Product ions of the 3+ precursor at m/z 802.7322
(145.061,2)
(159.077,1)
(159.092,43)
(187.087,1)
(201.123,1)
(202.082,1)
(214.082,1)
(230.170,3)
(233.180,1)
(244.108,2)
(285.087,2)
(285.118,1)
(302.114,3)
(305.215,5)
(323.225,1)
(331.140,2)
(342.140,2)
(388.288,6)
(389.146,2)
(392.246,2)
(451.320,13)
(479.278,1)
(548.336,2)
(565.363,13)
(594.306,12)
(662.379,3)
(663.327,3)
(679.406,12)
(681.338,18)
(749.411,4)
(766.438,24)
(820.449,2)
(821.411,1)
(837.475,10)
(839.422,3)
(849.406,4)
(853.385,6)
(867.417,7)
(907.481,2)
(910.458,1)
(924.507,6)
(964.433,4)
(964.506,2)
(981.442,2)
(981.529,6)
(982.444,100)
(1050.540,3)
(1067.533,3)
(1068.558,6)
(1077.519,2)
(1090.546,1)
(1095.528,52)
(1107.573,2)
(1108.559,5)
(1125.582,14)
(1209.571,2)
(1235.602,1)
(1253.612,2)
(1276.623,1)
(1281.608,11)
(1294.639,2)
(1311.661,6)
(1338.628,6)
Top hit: [+304.2071]-SSDSWDIWGSGSASNNK[+304.2071]
Match confidence: 0.99
Modified residues: a TMTpro tag on the N-terminus and a TMTpro tag on K17
Formula: C91[13C]14H158N24[15N]4O36
Monoisotopic mass: 2405.1745 Da
Cleavages seen: 16 of 16
Protein's organism: Rattus norvegicus
Measured neutral mass: 2405.175 Da
Assignments: 982.444 -> b6, 1095.528 -> b7, 159.092 -> W immonium, 766.438 -> y4, 681.338 -> b4, 1125.582 -> y9, 565.363 -> y2, 451.320 -> y1, 594.306 -> b3, 679.406 -> y3, 1281.608 -> b8, 837.475 -> y5, 867.417 -> b5, 1311.661 -> y10, 924.507 -> y6, 1338.628 -> b9, 981.529 -> y7, 1068.558 -> y8, 305.215 -> cleaved tag, 1108.559 -> y9-NH3, 749.411 -> y4-NH3, 964.433 -> b6-H2O, 849.406 -> b5-H2O, 302.114 -> internal WD, 662.379 -> y3-NH3, 839.422 -> a5, 1067.533 -> a7, 663.327 -> b4-H2O, 392.246 -> b1, 1294.639 -> y10-NH3, 1253.612 -> a8, 1107.573 -> y9-H2O, 820.449 -> y5-NH3, 907.481 -> y6-NH3, 244.108 -> internal WG, 964.506 -> y7-NH3, 145.061 -> internal GS, 548.336 -> y2-NH3, 389.146 -> internal DSW, 331.140 -> internal WGS, 1077.519 -> b7-H2O, 479.278 -> b2, 159.077 -> internal SA, 202.082 -> internal SN

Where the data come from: In terms of species, the sample is from Rattus norvegicus. Sample conditions: material: hippocampus; time: aged (70 weeks old at start); tmt mix: ethanol gavage and water gavage rats; fraction: 4. Cleaved with trypsin. The data come from Q Exactive HF.